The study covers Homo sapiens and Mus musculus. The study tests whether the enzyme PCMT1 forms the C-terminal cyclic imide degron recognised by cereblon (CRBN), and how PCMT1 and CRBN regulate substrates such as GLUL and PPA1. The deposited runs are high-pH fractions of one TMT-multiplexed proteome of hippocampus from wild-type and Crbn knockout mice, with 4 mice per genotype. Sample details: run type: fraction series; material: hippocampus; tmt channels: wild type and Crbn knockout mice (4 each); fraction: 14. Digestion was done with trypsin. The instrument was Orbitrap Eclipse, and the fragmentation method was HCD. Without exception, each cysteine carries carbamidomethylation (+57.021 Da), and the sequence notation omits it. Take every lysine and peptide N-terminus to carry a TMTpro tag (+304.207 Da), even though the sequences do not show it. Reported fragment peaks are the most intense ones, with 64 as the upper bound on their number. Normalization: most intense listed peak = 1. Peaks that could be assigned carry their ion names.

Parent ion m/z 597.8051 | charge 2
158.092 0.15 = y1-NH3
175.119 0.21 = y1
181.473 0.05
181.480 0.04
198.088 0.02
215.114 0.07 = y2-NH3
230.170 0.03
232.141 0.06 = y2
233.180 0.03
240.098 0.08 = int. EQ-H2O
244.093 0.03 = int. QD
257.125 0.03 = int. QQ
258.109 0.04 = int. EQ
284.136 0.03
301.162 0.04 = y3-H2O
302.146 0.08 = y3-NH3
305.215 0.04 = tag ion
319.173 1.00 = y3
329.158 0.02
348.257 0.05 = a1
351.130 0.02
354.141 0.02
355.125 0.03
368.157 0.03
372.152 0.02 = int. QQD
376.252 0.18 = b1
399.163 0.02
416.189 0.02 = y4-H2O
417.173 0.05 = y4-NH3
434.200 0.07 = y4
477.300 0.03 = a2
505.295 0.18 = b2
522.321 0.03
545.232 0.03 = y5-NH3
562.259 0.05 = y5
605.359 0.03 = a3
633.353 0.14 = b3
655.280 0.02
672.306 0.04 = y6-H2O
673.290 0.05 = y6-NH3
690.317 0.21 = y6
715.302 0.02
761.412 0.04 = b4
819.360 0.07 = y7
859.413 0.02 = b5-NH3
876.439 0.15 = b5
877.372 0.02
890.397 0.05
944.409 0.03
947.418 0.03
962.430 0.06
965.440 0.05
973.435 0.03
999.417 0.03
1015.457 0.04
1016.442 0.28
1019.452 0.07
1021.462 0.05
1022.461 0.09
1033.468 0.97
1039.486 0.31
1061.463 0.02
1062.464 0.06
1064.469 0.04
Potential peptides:
1. AEQQDSGR (confident, 99%)
Modified residues: only the fixed ones
Molecular formula: C41[13C]7H80N14[15N]2O19
Mass error: -0.4 ppm
Bonds covered: 7 of 7
Observed mass: 1193.596 Da
Stretches of unproven order: none